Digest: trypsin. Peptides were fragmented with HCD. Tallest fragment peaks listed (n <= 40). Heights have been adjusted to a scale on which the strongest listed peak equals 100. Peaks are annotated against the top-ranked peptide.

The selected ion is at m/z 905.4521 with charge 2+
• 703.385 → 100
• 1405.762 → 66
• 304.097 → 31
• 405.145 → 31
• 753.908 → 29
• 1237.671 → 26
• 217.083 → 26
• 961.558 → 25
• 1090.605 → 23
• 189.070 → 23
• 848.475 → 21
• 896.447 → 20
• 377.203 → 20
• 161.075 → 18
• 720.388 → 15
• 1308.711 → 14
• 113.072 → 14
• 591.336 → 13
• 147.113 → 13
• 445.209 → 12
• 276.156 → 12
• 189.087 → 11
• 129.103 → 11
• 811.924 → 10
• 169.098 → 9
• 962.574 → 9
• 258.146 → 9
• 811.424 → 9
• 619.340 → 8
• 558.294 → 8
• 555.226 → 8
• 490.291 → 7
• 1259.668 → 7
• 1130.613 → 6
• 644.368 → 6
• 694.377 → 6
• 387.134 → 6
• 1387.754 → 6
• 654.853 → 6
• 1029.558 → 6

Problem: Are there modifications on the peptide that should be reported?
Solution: No, nothing to report.

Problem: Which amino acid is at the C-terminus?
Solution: Lysine, symbol K.

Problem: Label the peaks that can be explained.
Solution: 147.113 y_1+ +K; 276.156 y_2+ +E; 377.203 y_3+ +T; 490.291 y_4+ +L; 591.336 y_5+ +T; 720.388 y_6+ +E; 848.475 y_7+ +K; 961.558 y_8+ +L; 1090.605 y_9+ +E; 1237.671 y_10+ +F; 619.340 y_10++; 1308.711 y_11+ +A; 654.853 y_11++; 1405.762 y_12+ +P; 703.385 y_12++; 753.908 y_13++ +T; 811.424 y_14++ +D; 189.070 b_2+ +GM; 304.097 b_3+ +D; 405.145 b_4+ +T; 129.103 y_1-H2O+; 258.146 y_2-H2O+; 1387.754 y_12-H2O+; 694.377 y_12-H2O++; 387.134 b_4-H2O+; 555.226 b_6-H2O+; 161.075 a_2+; 896.447 precursor-H2O++; 169.098 int PA; 189.087 int DT-CO; 217.083 int DT; 445.209 int PAFE; 558.294 int PAFEL; 811.924 y_14++ M+1

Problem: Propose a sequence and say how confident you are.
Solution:
1) GMDTPAFELKETLTEK, probability 0.99

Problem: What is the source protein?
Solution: Histidine--tRNA ligase, mitochondrial (HARS2, P49590), residues 92 to 107.